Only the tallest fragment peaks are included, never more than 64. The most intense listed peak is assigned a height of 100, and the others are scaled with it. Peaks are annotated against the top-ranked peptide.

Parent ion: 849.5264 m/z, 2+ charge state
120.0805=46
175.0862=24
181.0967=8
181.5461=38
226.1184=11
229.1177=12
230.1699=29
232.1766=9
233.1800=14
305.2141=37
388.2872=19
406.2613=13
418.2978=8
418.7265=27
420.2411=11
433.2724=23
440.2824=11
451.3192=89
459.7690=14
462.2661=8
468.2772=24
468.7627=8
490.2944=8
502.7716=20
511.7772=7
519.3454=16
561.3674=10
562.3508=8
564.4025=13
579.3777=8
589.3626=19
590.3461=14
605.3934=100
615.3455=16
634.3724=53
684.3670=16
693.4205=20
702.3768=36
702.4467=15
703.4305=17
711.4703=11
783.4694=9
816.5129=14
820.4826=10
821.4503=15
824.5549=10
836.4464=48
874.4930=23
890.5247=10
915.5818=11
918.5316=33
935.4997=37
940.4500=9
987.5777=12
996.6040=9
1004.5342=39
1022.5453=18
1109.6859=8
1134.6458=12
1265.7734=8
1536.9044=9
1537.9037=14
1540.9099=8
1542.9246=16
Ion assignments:
  120.0805 F immonium
  305.2141 cleaved tag
  433.2724 b_1
  451.3192 y_1
  490.2944 b_2
  561.3674 a_3
  564.4025 y_2
  589.3626 b_3
  702.4467 b_4
  711.4703 y_3
  824.5549 y_4
  874.4930 b_6
  987.5777 b_7
  996.6040 y_6
  1109.6859 y_7
  1134.6458 b_8
  1265.7734 y_9
Assignment: [TMTpro]-QGVLGDLFLK[TMTpro]
Reliability: 0.99
Runners-up: nothing close
Monoisotopic mass: 1697.0373 Da | Explained intensity: 28% | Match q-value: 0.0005 | Protein match: Rho guanine nucleotide exchange factor 33 (Arhgef33, Q8BW86) | Organism: Mus musculus | Stretches of unproven order: G5-D6

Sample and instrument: The sample under study is from Mus musculus. Sample conditions: material: cerebellum; tmt mix: wild type and Fmr1 knockout. Proteins were cut into peptides with trypsin. MS/MS on Orbitrap Eclipse, fragmentation by HCD.